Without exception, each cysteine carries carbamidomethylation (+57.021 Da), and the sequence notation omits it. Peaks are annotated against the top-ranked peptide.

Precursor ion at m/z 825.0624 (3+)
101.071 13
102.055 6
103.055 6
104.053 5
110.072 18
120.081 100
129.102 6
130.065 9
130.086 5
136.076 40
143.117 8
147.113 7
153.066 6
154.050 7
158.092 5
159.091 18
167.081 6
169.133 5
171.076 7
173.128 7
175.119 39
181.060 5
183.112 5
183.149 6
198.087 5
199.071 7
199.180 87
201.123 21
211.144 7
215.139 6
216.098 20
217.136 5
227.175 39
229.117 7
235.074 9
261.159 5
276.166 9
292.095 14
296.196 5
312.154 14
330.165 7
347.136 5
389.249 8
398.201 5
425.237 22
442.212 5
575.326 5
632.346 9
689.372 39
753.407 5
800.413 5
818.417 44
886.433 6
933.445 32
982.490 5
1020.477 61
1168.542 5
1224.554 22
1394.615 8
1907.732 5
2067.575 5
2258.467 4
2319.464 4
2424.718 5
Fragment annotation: y1 +R (175.119), y2 +T (276.166), y3 +L (389.249), y4 +W (575.326), y5 +G (632.346), y6 +G (689.372), y7 +E (818.417), y8 +D (933.445), y9 +S (1020.477), y11 +GF (1224.554), b2 +LI (227.175), y1-NH3 (158.092), y7-H2O (800.413), b4-H2O (425.237), b7-H2O (753.407), a2 (199.180), int(SL-CO) (173.128), int(SL-H2O) (183.112), int(SQ-H2O) (198.087), int(SL) (201.123), int(LT) (215.139), int(SQ) (216.098), int(SM[+15.9949]) (235.074), int(SM[+15.9949]G) (292.095), int(IES-H2O) (312.154), int(IES) (330.165), int(SQM) (347.136), imm. Q (101.071), imm. E (102.055), imm. M (104.053), imm. F (120.081), imm. W (159.091)
Peptide candidates: {"LIESLSQMLSM[+15.9949]GFSDEGGWLTR": "65%", "LIESLSQM[+15.9949]LSMGFSDEGGWLTR": "35%"}
The site of the modification is ambiguous.
Species: Homo sapiens
Precursor neutral mass: 2472.165 Da

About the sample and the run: In terms of species, the sample is from Homo sapiens. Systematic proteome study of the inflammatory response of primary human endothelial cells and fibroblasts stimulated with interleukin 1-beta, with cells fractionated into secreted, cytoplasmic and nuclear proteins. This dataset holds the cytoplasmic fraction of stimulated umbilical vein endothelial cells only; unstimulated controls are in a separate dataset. Sample conditions: strain: HUVEC (primary human umbilical vein endothelial cells); material: endothelial cells; treatment: interleukin 1-beta; extract: cytoplasmic fraction; method: Q Exactive, data-dependent acquisition, label-free. Peptides were produced with trypsin as the protease. The fragments were produced by HCD.